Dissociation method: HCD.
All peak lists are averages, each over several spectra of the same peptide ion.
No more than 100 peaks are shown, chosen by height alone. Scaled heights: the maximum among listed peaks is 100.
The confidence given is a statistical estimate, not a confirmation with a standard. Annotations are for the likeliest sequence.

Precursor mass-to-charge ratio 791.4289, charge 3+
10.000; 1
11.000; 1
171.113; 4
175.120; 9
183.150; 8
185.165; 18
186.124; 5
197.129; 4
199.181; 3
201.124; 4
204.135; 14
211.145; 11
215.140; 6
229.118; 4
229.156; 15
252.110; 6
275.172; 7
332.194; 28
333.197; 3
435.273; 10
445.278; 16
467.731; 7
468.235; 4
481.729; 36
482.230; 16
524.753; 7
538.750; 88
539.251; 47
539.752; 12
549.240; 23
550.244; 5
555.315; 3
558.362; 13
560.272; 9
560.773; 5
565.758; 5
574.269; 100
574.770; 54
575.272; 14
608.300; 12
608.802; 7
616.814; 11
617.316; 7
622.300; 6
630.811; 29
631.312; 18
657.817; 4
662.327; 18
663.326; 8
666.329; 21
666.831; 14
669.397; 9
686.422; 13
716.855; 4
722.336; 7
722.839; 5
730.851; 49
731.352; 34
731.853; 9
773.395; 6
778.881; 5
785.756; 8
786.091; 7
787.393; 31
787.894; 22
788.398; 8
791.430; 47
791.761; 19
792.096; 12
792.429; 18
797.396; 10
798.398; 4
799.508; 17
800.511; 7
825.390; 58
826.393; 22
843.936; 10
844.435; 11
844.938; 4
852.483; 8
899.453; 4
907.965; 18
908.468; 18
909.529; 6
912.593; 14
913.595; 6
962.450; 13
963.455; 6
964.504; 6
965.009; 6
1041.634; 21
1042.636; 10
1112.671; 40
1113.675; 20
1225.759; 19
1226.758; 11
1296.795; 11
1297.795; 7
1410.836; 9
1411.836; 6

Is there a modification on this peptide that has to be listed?
Nope.

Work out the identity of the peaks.
204.135 y2, 275.172 y3, 332.194 y4, 445.278 y5, 558.362 y6, 686.422 y7, 799.508 y8, 912.593 y9, 1041.634 y10, 1112.671 y11, 1225.759 y12, 1296.795 y13, 1410.836 y14, 549.240 b4, 662.327 b5, 825.390 b6, 962.450 b7, 481.729 b7 2+, 538.750 b8 2+, 574.269 b9 2+, 630.811 b10 2+, 666.329 b11 2+, 730.851 b12 2+, 787.393 b13 2+, 843.936 b14 2+, 907.965 b15 2+, 964.504 b16 2+, 186.124 y2-H2O, 669.397 y7-NH3, 565.758 b9-NH3 2+, 622.300 b10-NH3 2+, 657.817 b11-NH3 2+, 722.336 b12-NH3 2+, 778.881 b13-NH3 2+, 899.453 b15-NH3 2+, 797.396 a6, 785.756 precursor-NH3 3+, 791.430 precursor 3+, 171.113 internal LG, 201.124 internal DI-CO, 229.118 internal DI, 252.110 internal HN, 333.197 y4 isotope, 482.230 b7 2+ isotope, 539.251 b8 2+ isotope, 539.752 b8 2+ 2nd isotope, 550.244 b4 isotope, 574.770 b9 2+ isotope, 575.272 b9 2+ 2nd isotope, 631.312 b10 2+ isotope, 663.326 b5 isotope, 666.831 b11 2+ isotope, 722.839 b12-NH3 2+ isotope, 731.352 b12 2+ isotope, 731.853 b12 2+ 2nd isotope, 786.091 precursor-NH3 3+ isotope, 787.894 b13 2+ isotope, 788.398 b13 2+ 2nd isotope, 791.761 precursor 3+ isotope, 792.096 precursor 3+ 2nd isotope, 792.429 precursor 3+ 3rd isotope, 798.398 a6 isotope, 800.511 y8 isotope, 826.393 b6 isotope, 844.435 b14 2+ isotope, 844.938 b14 2+ 2nd isotope, 908.468 b15 2+ isotope, 913.595 y9 isotope, 963.455 b7 isotope, 965.009 b16 2+ isotope, 1042.636 y10 isotope, 1113.675 y11 isotope, 1226.758 y12 isotope, 1297.795 y13 isotope, 1411.836 y14 isotope

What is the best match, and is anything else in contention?
RNYDIYHNALAELIQLLGAGK
Assignment confidence: firm

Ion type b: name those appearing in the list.
b4, b5, b6, b7, b8, b9, b10, b11, b12, b13, b14, b15 and b16.

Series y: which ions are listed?
y2, y3, y4, y5, y6, y7, y8, y9, y10, y11, y12, y13 and y14.

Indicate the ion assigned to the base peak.
m/z 574.269 is assigned as b9 2+, that is, the first 9 residues (RNYDIYHNA), charge 2+.

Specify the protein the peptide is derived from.
Methyl-accepting chemotaxis protein I (tsr, P02942), residues 127 to 147.